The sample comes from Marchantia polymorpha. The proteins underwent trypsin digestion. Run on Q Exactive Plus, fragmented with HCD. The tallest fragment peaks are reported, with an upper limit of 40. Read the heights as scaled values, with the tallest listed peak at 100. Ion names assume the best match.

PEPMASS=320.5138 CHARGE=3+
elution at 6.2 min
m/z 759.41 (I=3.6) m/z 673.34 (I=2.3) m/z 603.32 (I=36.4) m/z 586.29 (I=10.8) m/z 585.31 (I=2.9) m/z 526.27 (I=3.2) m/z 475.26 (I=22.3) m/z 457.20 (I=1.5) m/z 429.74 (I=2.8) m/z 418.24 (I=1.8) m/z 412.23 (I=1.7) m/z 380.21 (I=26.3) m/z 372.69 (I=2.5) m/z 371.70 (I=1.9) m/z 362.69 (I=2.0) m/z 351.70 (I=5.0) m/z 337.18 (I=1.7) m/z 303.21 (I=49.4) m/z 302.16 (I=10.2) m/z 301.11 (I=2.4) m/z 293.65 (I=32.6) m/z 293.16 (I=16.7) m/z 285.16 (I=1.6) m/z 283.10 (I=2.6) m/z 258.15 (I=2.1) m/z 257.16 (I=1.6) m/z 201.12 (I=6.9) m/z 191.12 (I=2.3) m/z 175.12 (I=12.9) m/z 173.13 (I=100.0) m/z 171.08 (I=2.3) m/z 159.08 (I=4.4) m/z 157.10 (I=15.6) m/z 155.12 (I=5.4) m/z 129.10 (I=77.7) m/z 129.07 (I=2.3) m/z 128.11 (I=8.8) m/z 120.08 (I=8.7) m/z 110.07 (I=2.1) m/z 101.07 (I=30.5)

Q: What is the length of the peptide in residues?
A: A total of 9 residues.

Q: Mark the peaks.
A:
175.12 → y1 +R
303.21 → y2 +K
418.24 → y3 +D
475.26 → y4 +G
603.32 → y5 +Q
302.16 → y5 2+
351.70 → y6 2+ +V
759.41 → y7 +G
380.21 → y7 2+
429.74 → y8 2+ +V
201.12 → b2 +TV
258.15 → b3 +G
585.31 → y5-H2O
586.29 → y5-NH3
293.16 → y5-H2O 2+
293.65 → y5-NH3 2+
371.70 → y7-NH3 2+
173.13 → a2
129.10 → internal VG-CO
157.10 → internal VG
285.16 → internal GVQ
301.11 → internal QGD
101.07 → Q immonium

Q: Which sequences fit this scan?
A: TVGVQGDKR [99%]

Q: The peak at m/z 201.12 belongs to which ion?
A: m/z 201.12 is b2: the first 2 residues (TV), charge 1+.

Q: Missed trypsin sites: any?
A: The count is 1, after K8.